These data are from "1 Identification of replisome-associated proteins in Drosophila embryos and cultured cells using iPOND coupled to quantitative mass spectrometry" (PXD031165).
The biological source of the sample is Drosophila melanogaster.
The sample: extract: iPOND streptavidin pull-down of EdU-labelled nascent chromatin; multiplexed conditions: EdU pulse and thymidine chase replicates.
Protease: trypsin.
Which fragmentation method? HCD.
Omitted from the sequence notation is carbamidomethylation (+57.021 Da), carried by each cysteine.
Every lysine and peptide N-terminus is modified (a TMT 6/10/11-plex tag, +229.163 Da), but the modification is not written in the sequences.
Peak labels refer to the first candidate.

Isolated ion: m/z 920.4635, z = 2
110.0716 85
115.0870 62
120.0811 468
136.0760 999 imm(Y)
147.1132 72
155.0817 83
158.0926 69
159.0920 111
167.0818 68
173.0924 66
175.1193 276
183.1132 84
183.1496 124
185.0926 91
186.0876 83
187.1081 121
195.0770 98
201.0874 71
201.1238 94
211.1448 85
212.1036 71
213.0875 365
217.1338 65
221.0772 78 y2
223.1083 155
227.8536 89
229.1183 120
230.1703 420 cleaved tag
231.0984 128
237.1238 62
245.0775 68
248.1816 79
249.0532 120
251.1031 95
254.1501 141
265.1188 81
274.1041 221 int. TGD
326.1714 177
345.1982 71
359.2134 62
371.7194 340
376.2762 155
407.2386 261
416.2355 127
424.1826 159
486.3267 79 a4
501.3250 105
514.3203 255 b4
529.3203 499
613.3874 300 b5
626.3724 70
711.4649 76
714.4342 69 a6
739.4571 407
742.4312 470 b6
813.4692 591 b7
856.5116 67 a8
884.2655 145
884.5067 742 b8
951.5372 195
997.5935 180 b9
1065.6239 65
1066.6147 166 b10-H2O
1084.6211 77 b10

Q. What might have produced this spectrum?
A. AGGVVEAAISYTGDVSD
How sure: 0.99

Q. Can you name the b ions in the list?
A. b4, b5, b6, b7, b8, b9 and b10.

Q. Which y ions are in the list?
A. y2.